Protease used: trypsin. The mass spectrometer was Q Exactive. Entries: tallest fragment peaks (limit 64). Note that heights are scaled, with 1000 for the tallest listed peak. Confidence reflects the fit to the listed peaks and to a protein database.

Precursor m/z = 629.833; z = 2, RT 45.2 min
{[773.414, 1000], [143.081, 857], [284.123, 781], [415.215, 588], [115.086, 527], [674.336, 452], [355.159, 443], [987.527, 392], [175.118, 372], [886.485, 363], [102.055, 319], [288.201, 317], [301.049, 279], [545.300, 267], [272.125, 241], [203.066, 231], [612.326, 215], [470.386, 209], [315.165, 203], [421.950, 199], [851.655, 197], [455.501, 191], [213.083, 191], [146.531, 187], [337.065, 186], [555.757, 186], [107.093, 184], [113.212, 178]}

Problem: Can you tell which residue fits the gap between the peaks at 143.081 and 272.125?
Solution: The residue matching the gap of 129.044 is glutamate (E), residue mass 129.043.

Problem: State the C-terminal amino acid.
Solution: Arginine, i.e. R.

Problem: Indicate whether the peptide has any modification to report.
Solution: Nope.

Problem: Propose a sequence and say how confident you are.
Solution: AAETIVEQEIR 99%

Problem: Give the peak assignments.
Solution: y1 +R = 175.118, y2 +I = 288.201, y4 +QE = 545.300, y5 +E = 674.336, y6 +V = 773.414, y7 +I = 886.485, y8 +T = 987.527, b2 +AA = 143.081, b3 +E = 272.125, b4-H2O = 355.159, a2 = 115.086, internal AETI = 415.215, immonium E = 102.055

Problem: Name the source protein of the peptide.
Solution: GMP synthase [glutamine-hydrolyzing] (guaA, A0A0K2GB03), residues 419 to 429.

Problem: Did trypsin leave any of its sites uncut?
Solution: The peptide contains none.

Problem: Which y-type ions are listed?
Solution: y1, y2, y4, y5, y6, y7 and y8.